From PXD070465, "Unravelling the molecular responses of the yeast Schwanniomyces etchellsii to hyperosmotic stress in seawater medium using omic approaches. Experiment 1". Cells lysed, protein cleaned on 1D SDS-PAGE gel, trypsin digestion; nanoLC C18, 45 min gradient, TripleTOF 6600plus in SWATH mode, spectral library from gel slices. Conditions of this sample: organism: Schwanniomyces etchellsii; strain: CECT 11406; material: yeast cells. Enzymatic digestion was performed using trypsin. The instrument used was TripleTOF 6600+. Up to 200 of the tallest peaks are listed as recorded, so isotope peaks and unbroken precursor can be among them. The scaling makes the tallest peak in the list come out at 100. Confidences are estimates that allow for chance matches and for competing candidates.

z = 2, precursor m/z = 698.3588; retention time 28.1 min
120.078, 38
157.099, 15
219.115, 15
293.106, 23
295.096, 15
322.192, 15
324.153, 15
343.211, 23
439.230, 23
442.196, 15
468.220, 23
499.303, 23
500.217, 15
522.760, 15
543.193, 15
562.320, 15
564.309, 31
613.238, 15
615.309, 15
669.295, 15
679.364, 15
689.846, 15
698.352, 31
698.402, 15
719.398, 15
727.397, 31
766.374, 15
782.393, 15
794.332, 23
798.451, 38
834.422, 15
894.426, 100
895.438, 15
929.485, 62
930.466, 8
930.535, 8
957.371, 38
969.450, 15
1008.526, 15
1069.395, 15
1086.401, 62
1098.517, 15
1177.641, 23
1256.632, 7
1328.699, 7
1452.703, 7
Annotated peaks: 120.078 [immonium F]; 157.099 [b2]; 343.211 [y3]; 499.303 [y5]; 669.295 [b6]; 689.846 [p-NH3++]; 727.397 [y7]; 782.393 [b7]; 798.451 [y8]; 929.485 [y9]
Candidate: GVFYMAIDGVAPR - 0.99
Modified residues: none
Precursor error: +1.0 ppm
Explained intensity: 27%
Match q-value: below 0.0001
Measured neutral mass: 1394.703 Da